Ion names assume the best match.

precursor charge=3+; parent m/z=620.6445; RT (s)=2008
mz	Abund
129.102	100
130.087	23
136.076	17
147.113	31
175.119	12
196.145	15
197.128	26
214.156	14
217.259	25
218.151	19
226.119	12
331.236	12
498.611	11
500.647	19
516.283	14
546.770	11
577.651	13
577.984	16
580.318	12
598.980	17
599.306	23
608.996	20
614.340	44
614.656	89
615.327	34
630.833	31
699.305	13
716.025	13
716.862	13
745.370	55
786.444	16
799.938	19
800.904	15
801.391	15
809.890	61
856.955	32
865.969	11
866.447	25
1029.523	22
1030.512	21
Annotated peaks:
175.119	y1 +R
516.283	y9++
580.318	y10++ +Q
630.833	y11++ +T
716.862	y13++ +GD
745.370	y14++ +G
809.890	y15++ +E
866.447	y16++ +L
801.391	y15-NH3++
214.156	a2
Best match: QLEGGDTQGTNRVLSER - 99%
Mods: none
Mass error: -0.9 ppm
Intensity explained: 25%
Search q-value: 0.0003
Neutral mass: 1858.912 Da

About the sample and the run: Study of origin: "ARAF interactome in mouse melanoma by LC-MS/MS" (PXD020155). Organism(s): Mus musculus. Sample conditions: strain: NRAS-mutated mouse melanoma cells; material: cultured melanoma cells; medium: HAM F-12 with 10% fetal bovine serum; extract: anti-ARAF immunoprecipitation, on-bead tryptic digest. Proteins were proteolysed with trypsin. Fragmentation was carried out by HCD, with Q Exactive HF-X as the instrument.